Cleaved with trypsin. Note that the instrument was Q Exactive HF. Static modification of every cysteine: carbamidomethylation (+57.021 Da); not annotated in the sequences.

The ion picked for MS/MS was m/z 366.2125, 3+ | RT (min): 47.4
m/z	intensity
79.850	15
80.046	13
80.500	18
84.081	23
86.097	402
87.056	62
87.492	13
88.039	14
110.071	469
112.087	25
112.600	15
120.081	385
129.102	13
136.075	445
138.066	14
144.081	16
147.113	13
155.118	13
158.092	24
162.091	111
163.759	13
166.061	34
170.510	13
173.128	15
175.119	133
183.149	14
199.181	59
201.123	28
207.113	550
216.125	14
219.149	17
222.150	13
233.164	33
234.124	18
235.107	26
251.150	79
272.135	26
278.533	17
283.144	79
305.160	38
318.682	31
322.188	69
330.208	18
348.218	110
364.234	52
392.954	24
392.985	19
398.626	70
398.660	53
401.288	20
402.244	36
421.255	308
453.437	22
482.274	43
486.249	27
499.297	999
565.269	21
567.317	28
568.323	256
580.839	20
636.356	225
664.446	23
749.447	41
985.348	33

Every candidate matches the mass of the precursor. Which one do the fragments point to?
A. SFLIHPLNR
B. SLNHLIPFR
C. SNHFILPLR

Option A: SFLIHPLNR.

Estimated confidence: 0.99
Assigned peaks: y1 (175.119); y3 (402.244); y4 (499.297); y5 (636.356); y5^2 (318.682); y6 (749.447); b2 (235.107); y1-NH3 (158.092); y2-NH3 (272.135); y4-NH3 (482.274); a2 (207.113); int(IH) (251.150); int(LIH) (364.234); immonium L/I (86.097); immonium N (87.056); immonium H (110.071); immonium R-NH3 (112.087); immonium F (120.081)